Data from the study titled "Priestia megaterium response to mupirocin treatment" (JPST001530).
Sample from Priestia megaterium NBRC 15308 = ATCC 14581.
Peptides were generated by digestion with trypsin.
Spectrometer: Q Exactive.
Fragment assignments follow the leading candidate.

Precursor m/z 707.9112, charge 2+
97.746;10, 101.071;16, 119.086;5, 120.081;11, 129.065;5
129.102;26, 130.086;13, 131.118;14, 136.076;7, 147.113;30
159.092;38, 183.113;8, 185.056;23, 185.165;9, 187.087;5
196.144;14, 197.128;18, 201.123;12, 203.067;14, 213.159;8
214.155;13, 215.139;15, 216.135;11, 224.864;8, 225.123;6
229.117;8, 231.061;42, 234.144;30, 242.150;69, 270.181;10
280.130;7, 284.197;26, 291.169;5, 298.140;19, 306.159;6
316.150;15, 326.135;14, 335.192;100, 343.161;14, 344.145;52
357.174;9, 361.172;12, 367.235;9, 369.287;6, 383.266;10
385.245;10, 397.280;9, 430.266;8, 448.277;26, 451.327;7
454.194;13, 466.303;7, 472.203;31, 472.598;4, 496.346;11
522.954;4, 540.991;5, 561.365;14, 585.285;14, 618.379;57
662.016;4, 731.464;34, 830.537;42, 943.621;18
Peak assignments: 147.113 y1, 234.144 y2, 335.192 y3, 448.277 y4, 561.365 y5, 618.379 y6, 731.464 y7, 830.537 y8, 943.621 y9, 231.061 b2, 344.145 b3, 472.203 b4, 585.285 b5, 129.102 y1-H2O, 130.086 y1-NH3, 216.135 y2-H2O, 430.266 y4-H2O, 326.135 b3-H2O, 454.194 b4-H2O, 203.067 a2, 316.150 a3, 185.165 int IV-CO, 197.128 int IT-H2O, 201.123 int DL-CO, 213.159 int IV, 214.155 int LQ-CO, 215.139 int IT, 229.117 int DL, 242.150 int LQ, 270.181 int VLG, 284.197 int LGL, 357.174 int DLQ, 383.266 int IVLG, 385.245 int GLIT, 397.280 int LGLI, 101.071 Imm-Q
Peptide: DDLQIVLGLITSK
Confidence: 99%
Formula: C63H111N15O21; Mass error: -0.0 ppm; Explained intensity: 76%; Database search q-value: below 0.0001; Residues whose order the peaks leave open: none